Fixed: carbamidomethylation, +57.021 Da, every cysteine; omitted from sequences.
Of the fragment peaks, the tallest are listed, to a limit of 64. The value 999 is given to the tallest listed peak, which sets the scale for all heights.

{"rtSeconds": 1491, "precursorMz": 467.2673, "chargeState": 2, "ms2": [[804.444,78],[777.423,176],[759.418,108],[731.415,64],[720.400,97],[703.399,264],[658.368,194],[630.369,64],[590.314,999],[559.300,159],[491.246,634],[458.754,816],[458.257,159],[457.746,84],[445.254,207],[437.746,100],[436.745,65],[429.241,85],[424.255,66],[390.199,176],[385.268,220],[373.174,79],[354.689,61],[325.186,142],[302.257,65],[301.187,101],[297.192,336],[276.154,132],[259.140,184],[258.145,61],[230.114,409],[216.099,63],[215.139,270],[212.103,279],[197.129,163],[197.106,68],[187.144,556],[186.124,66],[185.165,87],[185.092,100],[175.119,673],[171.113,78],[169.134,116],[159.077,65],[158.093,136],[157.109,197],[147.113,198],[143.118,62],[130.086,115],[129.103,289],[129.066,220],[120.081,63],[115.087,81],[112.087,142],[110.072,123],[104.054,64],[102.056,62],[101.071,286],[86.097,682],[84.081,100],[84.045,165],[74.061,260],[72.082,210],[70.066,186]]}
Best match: RGPTFVTR (very high, 98%)
Modified residues: none
Elemental formula: C41H68N14O11
Calculated monoisotopic mass: 932.5192 Da
Precursor error: +0.9 ppm
Intensity explained: 30%
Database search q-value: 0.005
Measured neutral mass: 932.520 Da
Order taken from the database: P3-F5
Fragment annotation: y1 +R at 175.119; y6 at 720.400; y7 +G at 777.423; b5 at 559.300; b6 +V at 658.368; b7 +T at 759.418; y1-H2O at 157.109; y1-NH3 at 158.093; y2-NH3 at 259.140; b2-NH3 at 197.106; a6 at 630.369; prec-NH3^2+ at 458.754; immonium P at 70.066; immonium V at 72.082; immonium T at 74.061; immonium R-NH3 at 112.087; immonium F at 120.081

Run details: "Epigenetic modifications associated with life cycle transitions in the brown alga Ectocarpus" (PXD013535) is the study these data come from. Sample species: Ectocarpus siliculosus. Digestion enzyme: trypsin. How were the spectra acquired? On Q Exactive HF-X, using HCD.